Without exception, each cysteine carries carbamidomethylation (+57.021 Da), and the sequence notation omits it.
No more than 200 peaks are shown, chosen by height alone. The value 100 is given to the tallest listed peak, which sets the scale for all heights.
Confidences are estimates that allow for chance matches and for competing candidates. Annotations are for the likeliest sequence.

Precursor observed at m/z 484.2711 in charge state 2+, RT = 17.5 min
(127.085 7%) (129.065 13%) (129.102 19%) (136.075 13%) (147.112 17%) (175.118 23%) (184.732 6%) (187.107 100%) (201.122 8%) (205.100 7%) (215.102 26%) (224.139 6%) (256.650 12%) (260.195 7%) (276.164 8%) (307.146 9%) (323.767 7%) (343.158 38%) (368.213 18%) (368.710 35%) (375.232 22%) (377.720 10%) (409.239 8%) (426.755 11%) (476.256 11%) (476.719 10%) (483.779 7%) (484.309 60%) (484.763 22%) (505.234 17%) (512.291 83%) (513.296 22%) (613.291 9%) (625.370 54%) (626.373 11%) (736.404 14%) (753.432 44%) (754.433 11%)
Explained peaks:
y1: 175.118
a2: 187.107
int VT: 201.122
b2: 215.102
y4^2: 256.650
y2: 276.164
b3: 343.158
y6-H2O^2: 368.213
y6-NH3^2: 368.710
y3: 375.232
y7^2: 426.755
y4: 512.291
y4 isotope: 513.296
y5: 625.370
y5 isotope: 626.373
y6-NH3: 736.404
y6: 753.432
y6 isotope: 754.433
Interpretation: DVQIHVTR
Reliability: 0.99
Chemical formula: C41H70N14O13
Monoisotopic mass: 966.5247 Da
Explained intensity: 67%
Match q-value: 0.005
Residues the ladder does not order: none

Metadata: Protease for the digest: trypsin. Acquisition: HCD on Orbitrap Exploris 480.